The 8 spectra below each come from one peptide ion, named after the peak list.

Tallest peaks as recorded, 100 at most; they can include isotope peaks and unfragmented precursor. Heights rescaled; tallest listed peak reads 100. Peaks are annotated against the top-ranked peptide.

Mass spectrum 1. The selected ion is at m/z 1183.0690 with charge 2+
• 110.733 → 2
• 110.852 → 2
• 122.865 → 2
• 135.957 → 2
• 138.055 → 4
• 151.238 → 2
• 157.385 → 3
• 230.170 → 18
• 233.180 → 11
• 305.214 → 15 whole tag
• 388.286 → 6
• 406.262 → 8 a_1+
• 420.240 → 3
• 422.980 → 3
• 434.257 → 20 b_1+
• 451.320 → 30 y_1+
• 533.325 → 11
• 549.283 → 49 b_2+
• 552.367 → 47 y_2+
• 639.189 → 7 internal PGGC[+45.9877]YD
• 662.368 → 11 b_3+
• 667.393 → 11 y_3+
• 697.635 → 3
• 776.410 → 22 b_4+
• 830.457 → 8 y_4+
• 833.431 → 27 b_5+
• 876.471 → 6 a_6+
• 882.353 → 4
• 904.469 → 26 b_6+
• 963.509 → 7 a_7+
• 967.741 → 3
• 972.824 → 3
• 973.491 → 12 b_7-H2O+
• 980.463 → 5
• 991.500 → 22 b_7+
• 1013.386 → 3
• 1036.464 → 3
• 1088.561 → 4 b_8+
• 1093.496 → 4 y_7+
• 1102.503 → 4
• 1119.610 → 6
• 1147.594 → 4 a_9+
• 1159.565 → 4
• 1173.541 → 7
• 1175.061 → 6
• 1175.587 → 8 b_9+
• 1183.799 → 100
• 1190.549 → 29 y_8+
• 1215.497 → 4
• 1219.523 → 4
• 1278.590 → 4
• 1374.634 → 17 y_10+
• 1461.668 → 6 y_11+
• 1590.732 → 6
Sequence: [+304.2071]-EDLNGASPSPGGC[+45.9877]YDTK[+304.2071]
Confidence: highly likely, 90%
Other candidates: none
Measured neutral mass: 2364.123 Da

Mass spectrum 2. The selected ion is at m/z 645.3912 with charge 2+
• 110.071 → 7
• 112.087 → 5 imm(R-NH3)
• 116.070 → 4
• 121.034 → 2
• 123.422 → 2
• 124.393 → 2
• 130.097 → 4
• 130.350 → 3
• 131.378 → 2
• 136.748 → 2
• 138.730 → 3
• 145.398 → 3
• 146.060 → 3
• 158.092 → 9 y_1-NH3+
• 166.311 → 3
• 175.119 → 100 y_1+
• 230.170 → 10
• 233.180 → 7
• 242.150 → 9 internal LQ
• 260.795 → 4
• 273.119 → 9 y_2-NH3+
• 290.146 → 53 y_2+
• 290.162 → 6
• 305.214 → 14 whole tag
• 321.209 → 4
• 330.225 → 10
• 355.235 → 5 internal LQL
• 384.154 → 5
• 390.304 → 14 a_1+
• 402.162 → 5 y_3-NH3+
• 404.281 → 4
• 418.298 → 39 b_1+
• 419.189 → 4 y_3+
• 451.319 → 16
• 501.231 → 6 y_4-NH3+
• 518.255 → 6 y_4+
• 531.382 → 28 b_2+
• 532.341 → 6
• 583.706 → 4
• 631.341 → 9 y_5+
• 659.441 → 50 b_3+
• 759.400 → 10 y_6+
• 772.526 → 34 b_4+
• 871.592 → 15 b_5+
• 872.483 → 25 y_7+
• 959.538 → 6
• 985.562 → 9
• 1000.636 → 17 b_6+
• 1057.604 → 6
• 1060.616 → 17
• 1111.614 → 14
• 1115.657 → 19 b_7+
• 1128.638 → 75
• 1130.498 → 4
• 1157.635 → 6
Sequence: (tmtpro)-LLQLVEDR
Confidence: almost certain, 99%
Other candidates: none
Modifications: a TMTpro tag on the N-terminus
Chemical formula: C51[13C]7H101N13[15N]2O17
Theoretical neutral mass: 1288.7675 Da
Measured neutral mass: 1288.768 Da
Residues the ladder does not order: none

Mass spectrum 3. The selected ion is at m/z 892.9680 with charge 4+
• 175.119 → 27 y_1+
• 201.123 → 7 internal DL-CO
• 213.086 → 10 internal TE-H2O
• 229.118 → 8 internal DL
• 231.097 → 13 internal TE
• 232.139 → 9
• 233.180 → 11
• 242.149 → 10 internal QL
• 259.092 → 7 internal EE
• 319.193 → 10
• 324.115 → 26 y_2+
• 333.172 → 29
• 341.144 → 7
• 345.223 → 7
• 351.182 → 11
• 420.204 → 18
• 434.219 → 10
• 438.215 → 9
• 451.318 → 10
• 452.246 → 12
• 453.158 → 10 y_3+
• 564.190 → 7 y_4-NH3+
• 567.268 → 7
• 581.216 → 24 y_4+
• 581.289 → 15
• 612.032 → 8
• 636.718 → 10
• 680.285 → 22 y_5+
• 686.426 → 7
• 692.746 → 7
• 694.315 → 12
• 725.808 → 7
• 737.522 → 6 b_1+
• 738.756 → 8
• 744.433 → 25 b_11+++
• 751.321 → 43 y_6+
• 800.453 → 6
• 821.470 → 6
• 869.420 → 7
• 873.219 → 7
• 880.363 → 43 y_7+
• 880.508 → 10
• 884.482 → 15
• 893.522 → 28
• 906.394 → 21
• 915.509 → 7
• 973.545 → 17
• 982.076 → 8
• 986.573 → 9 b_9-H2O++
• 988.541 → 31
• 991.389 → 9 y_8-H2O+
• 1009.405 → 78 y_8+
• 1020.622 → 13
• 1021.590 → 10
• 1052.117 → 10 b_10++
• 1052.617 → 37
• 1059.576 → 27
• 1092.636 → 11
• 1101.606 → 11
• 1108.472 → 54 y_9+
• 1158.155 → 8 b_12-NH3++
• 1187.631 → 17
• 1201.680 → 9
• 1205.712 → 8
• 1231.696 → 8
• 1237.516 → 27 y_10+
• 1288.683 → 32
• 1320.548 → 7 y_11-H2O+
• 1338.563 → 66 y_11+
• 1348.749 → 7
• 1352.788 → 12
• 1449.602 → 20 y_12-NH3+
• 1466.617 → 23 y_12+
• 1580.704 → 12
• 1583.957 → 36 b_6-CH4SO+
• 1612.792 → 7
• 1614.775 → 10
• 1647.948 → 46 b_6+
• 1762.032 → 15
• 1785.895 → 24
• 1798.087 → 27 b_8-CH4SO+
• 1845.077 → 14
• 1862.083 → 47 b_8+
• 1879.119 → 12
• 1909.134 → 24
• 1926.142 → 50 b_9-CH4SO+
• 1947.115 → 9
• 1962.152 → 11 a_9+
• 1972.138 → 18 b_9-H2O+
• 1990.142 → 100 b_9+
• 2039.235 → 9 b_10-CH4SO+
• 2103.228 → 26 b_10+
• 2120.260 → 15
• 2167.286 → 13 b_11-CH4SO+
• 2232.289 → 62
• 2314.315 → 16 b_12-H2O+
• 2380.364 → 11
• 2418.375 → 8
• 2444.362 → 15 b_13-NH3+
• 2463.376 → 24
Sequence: [+304.2071]-K[+304.2071]K[+304.2071]M[+15.9949]ESDLTQLQTEVEEAVQEC[+45.9877]R
Confidence: highly likely, 90%
Other candidates: none
Measured neutral mass: 3567.843 Da

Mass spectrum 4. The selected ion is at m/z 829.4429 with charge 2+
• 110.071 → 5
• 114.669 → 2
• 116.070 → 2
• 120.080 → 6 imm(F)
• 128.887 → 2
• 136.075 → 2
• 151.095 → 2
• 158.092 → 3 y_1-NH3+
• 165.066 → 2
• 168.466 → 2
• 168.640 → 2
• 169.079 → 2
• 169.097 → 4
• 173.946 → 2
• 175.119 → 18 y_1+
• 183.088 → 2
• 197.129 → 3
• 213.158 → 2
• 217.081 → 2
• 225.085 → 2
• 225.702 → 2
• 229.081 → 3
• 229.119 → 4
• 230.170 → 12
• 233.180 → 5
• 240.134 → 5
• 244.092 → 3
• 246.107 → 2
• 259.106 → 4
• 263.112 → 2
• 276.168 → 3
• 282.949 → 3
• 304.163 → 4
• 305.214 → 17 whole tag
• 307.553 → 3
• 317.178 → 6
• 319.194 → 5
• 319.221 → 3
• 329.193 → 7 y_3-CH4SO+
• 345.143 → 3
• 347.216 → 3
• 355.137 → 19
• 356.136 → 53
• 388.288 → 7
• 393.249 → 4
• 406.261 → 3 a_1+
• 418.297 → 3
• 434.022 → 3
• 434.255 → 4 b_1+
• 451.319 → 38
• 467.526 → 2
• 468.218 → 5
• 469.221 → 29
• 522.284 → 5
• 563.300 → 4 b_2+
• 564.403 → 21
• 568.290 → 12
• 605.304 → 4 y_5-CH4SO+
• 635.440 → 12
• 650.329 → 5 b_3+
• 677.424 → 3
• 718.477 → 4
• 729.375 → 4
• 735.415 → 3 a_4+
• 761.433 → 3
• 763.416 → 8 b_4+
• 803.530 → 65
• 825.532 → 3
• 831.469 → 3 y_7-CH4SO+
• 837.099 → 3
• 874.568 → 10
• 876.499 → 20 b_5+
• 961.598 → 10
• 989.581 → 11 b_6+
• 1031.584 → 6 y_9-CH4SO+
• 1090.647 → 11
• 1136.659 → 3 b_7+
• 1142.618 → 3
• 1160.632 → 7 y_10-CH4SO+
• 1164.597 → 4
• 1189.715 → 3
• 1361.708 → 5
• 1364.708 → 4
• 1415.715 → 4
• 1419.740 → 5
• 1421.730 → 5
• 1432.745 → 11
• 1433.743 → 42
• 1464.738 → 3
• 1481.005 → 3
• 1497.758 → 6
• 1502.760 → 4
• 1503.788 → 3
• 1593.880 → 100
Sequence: (tmtpro)-EESLLLFEAM(ox)R
Confidence: highly likely, 90%
Other candidates: none
Modifications: a TMTpro tag on the N-terminus and oxidation on M10
Chemical formula: C67[13C]7H121N15[15N]2O23S
Theoretical neutral mass: 1656.8717 Da
Measured neutral mass: 1656.871 Da
Residues the ladder does not order: E8-M10

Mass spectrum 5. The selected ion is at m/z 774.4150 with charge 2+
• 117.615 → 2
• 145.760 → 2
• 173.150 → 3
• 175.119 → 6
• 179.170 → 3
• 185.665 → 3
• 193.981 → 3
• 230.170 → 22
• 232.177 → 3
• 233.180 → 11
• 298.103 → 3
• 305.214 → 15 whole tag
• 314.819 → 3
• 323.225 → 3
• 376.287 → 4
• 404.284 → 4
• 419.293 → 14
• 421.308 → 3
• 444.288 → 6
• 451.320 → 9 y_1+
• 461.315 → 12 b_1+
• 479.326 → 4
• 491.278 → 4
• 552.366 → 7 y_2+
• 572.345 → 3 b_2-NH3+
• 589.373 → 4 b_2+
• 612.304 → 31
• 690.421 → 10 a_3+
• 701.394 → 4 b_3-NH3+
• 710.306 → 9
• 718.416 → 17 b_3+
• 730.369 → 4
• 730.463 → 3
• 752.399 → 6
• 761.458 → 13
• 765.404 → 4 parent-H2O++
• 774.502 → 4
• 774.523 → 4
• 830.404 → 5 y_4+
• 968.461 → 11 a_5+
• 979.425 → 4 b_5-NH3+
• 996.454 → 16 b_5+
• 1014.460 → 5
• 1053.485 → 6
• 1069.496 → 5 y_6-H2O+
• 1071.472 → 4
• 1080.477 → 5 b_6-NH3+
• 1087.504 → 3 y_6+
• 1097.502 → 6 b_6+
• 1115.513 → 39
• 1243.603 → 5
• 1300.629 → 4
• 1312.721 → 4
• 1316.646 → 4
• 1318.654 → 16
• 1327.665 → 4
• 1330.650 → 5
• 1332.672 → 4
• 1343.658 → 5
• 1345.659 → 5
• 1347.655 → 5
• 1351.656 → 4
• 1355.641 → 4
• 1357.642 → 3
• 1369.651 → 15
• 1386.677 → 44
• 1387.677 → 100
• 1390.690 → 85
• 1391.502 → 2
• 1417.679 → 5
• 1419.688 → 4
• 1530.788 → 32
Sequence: [+304.2071]-RQEC[+45.9877]ETK[+304.2071]
Confidence: highly likely, 90%
Other candidates: none
Measured neutral mass: 1546.815 Da

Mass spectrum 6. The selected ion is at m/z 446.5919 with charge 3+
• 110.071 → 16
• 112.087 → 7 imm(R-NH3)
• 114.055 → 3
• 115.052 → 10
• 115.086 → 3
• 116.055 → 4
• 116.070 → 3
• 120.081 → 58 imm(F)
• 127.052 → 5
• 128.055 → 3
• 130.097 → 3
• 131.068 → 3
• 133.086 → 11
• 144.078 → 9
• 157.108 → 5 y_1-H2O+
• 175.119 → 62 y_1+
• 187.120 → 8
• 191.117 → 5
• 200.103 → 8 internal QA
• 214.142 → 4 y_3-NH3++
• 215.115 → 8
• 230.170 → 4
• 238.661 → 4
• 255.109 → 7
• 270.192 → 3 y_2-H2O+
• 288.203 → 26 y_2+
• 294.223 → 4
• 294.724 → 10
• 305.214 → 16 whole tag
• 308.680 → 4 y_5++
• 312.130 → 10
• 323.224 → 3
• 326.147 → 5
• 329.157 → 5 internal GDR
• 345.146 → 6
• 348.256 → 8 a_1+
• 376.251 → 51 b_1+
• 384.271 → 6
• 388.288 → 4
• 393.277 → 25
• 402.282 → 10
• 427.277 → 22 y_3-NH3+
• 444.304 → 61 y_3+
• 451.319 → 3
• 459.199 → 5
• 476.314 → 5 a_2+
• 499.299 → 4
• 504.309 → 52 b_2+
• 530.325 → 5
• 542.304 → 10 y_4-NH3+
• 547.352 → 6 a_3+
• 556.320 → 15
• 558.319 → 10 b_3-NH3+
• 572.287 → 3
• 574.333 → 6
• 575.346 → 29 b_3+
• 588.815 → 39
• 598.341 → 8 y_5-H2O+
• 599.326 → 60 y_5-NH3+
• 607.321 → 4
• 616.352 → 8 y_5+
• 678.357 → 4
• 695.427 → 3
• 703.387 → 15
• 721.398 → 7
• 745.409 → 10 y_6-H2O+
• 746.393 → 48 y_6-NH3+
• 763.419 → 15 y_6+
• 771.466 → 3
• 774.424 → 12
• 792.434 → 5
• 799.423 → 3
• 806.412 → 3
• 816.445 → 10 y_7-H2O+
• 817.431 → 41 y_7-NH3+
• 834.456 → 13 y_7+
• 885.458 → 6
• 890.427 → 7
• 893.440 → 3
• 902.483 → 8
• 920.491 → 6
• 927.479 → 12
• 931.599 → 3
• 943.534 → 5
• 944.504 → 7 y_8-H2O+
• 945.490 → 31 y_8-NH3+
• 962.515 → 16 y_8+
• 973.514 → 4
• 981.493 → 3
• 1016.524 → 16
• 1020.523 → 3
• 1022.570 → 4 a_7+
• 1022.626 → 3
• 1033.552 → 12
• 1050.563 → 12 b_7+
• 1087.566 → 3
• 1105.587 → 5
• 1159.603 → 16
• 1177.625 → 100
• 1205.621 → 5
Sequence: (tmtpro)-AQAFGDRIR
Confidence: almost certain, 99%
Other candidates: none
Modifications: a TMTpro tag on the N-terminus
Chemical formula: C52[13C]7H97N17[15N]2O16
Theoretical neutral mass: 1336.7536 Da
Measured neutral mass: 1336.754 Da
Residues the ladder does not order: G5-D6

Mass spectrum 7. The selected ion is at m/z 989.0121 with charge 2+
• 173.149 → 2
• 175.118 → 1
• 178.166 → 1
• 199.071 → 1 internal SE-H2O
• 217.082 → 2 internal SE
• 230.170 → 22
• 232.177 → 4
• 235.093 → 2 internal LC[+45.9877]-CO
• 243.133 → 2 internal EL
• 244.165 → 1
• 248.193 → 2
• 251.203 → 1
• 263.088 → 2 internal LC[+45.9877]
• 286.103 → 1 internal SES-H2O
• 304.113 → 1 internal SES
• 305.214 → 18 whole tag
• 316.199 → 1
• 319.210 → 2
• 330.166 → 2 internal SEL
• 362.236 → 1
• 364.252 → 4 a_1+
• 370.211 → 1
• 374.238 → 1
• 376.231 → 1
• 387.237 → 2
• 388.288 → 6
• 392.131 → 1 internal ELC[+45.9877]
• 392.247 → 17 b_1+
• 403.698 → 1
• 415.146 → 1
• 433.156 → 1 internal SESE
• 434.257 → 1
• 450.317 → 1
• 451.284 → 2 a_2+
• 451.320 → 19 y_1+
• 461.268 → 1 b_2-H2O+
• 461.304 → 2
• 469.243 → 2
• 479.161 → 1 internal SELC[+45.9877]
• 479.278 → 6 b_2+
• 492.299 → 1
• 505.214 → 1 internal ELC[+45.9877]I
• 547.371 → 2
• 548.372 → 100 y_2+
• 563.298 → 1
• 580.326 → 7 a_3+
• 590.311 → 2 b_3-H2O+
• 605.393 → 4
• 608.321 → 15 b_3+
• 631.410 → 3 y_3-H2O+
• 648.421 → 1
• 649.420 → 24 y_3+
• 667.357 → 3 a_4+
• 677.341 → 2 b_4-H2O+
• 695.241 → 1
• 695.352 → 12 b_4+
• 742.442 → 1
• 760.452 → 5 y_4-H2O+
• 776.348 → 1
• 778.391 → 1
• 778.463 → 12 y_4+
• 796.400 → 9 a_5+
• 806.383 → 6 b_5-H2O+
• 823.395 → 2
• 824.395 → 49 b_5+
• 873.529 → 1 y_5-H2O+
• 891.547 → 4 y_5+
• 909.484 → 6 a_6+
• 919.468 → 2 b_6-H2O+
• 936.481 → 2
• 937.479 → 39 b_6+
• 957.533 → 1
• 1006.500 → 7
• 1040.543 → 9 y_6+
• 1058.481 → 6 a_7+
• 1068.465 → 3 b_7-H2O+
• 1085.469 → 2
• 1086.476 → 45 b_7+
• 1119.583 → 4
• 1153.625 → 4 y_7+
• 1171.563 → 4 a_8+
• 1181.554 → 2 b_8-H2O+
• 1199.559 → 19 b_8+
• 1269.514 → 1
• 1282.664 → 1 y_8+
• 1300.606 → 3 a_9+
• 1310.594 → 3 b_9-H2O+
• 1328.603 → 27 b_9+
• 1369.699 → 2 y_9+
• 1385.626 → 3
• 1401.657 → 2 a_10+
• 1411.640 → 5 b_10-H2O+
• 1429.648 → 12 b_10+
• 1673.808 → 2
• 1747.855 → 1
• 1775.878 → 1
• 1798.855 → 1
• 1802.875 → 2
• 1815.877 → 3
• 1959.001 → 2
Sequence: [+304.2071]-SSESELC[+45.9877]IETPK[+304.2071]
Confidence: highly likely, 90%
Other candidates: none
Measured neutral mass: 1976.010 Da

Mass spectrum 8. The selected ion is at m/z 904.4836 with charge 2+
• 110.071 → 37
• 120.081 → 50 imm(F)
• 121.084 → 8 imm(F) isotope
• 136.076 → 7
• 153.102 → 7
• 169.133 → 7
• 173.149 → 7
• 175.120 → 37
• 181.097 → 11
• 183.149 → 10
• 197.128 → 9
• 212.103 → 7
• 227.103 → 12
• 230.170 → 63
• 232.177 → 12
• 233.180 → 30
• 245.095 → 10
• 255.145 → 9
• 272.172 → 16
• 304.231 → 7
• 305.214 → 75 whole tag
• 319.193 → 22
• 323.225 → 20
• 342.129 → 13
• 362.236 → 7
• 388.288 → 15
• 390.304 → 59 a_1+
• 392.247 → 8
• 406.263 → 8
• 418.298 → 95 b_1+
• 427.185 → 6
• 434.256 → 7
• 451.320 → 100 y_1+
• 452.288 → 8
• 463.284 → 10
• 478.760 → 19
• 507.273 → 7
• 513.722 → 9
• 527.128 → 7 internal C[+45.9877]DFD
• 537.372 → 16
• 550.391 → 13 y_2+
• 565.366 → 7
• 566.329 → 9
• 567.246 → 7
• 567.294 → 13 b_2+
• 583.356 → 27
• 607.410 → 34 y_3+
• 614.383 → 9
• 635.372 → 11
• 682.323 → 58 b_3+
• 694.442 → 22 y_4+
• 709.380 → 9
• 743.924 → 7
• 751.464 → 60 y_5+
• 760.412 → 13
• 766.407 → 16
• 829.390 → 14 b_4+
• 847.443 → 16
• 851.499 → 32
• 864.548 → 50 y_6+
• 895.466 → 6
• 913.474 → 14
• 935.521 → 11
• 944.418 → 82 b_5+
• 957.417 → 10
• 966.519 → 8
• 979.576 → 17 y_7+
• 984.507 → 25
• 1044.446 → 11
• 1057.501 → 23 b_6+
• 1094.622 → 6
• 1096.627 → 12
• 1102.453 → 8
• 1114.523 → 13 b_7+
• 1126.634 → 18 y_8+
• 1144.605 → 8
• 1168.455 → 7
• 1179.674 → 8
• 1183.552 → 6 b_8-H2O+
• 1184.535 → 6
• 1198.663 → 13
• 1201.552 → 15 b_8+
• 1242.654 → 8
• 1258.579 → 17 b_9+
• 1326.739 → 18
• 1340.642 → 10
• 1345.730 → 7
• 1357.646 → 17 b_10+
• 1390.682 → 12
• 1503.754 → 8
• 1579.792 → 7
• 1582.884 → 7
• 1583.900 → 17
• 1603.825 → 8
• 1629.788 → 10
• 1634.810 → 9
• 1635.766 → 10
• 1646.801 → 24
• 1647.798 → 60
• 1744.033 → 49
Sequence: [+304.2071]-IC[+45.9877]DFDLGSGVK[+304.2071]
Confidence: highly likely, 90%
Other candidates: none
Measured neutral mass: 1806.953 Da

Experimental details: The sample material stems from Mus musculus. Tissue pulverised in liquid nitrogen; whole-tissue lysate in Laemmli buffer or low-soluble fraction after SDS/water washes; S-Trap trypsin digestion, TMT16plex labelling, high-pH RP fractionation; nano-LC C18 on Orbitrap Fusion Lumos, positive DDA. The proteins were cleaved with trypsin. Analysis was carried out on Orbitrap Fusion Lumos.